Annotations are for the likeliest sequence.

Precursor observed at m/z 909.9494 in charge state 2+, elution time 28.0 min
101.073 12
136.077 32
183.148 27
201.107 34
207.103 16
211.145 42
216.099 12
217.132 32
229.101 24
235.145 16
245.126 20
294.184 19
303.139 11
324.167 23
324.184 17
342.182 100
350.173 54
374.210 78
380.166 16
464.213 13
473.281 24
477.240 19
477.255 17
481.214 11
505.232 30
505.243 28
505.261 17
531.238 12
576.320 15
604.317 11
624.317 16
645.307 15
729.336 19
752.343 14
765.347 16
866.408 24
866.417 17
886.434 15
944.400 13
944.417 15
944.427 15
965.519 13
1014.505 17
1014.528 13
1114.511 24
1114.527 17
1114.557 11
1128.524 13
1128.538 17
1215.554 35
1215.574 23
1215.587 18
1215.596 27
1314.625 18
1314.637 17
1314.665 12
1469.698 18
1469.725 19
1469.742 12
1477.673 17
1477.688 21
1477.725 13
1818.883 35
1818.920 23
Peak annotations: 342.182 [b3], 374.210 [internal PIY], 350.173 [y3], 1818.883 [precursor], 201.107 [a2], 136.077 [imm Y], 505.243 [b4], 229.101 [b2], 1215.574 [y11], 729.336 [y6], 1469.725 [b13], 1114.527 [y10], 1314.637 [y12], 477.255 [a4], 380.166 [internal NHQ], 576.320 [a5], 944.427 [y8], 464.213 [y4], 1477.725 [y13], 481.214 [internal TNHQ], 604.317 [b5]
Best hit: MPIYVTGITNHQNPFS (prob. 0.99)
Modified residues: none | Precursor error: +4.0 ppm | Source protein: Nuclear pore membrane glycoprotein 210 (NUP210, Q8TEM1) | Residues: 1185-1200 | Protein's organism: Homo sapiens | Neutral mass: 1817.884 Da

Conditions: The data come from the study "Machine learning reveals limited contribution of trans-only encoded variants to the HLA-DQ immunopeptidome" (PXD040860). The origin of the sample is Homo sapiens. Sample conditions: run type: fraction series; strain: IHW09090; material: HLA-homozygous B lymphoblastoid cells; medium: RPMI with 15% fetal bovine serum and sodium pyruvate; extract: HLA-DQ-bound peptides (SPVL3 antibody affinity eluate); fraction: RP-HPLC fraction 23. Prep note: protease digestion skipped. Which instrument? TripleTOF 5600.